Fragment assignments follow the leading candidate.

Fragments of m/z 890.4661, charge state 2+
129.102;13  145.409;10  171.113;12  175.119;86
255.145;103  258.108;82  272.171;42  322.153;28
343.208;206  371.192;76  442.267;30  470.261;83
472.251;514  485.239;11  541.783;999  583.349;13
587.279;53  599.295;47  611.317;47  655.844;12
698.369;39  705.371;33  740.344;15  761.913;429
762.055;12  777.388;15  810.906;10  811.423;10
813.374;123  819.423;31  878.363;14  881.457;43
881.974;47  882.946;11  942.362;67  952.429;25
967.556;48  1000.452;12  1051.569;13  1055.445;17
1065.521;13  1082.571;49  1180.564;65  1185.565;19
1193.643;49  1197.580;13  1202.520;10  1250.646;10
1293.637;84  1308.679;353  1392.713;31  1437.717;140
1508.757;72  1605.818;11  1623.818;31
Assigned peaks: {"y1": 175.119, "y2-NH3": 255.145, "b3": 258.108, "y2": 272.171, "y3": 343.208, "b4": 371.192, "a5": 442.267, "b5": 470.261, "y4": 472.251, "y8(2+)": 485.239, "y9(2+)": 541.783, "b6": 583.349, "y5": 587.279, "y10(2+)": 599.295, "y11(2+)": 655.844, "b7": 698.369, "y12(2+)": 705.371, "y13(2+)": 761.913, "y14-NH3(2+)": 810.906, "y7": 813.374, "y14(2+)": 819.423, "precursor-H2O(2+)": 881.457, "b9": 967.556, "y9-NH3": 1065.521, "y10-NH3": 1180.564, "b11": 1193.643, "y10": 1197.580, "y11-NH3": 1293.637, "b12": 1308.679, "y12-NH3": 1392.713, "b13": 1437.717, "b14": 1508.757, "b15": 1605.818}
Sequences that fit:
- AADLVIDLRPEDEAPR (confidence 99%)
Modified residues: none; Formula: C76H126N22O27; Calculated monoisotopic mass: 1778.9163 Da; Mass error: +0.8 ppm; Explained intensity: 89%; Bonds covered: 13 of 15; Organism: Paracoccus denitrificans; Neutral mass: 1778.918 Da; Stretches of unproven order: P10-E11

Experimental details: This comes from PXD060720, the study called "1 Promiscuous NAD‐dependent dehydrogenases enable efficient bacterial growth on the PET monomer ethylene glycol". Sample from Paracoccus denitrificans SD1. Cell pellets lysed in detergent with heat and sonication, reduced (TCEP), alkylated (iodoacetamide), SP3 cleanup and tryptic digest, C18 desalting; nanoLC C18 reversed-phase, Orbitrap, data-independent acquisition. Sample conditions: material: cells. Protease: trypsin. Peptides were fragmented with HCD and the spectra were recorded on Orbitrap Exploris 480.